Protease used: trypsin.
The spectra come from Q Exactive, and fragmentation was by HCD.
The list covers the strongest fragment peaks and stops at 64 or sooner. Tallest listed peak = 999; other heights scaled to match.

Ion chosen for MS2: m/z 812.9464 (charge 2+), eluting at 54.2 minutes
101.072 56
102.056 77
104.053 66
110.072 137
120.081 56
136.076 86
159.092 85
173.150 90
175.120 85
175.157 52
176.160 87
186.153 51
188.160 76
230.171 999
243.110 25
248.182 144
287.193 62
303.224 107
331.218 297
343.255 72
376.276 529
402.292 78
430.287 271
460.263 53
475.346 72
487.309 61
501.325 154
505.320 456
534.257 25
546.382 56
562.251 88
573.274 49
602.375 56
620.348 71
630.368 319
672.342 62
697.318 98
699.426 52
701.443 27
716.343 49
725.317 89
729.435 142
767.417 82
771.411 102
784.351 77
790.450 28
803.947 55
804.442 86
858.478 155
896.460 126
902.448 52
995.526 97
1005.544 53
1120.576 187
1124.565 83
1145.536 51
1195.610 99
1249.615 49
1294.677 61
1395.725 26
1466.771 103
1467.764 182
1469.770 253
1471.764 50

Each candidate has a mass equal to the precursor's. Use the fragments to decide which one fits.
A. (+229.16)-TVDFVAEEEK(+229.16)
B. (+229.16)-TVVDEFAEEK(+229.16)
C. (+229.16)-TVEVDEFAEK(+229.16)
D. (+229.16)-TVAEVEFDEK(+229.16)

D
Matched b and y ions stand at 8 for A, 8 for B, 8 for C and 18 for D.

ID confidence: 0.99
Interpreted peaks: 230.17 -> cleaved tag | 376.28 -> y1 | 505.32 -> y2 | 630.37 -> b4 | 331.22 -> b1 | 430.29 -> b2 | 1120.58 -> b8 | 858.48 -> b6 | 501.33 -> b3 | 729.44 -> b5 | 896.46 -> y5 | 303.22 -> a1 | 1195.61 -> y8 | 995.53 -> y6 | 804.44 -> precursor-NH3++ | 1124.57 -> y7 | 767.42 -> y4 | 402.29 -> a2 | 102.06 -> immonium E | 620.35 -> y3 | 1294.68 -> y9 | 487.31 -> y2-H2O | 120.08 -> immonium F | 602.38 -> a4 | 803.95 -> precursor-H2O++ | 1005.54 -> b7 | 1249.62 -> b9 | 701.44 -> a5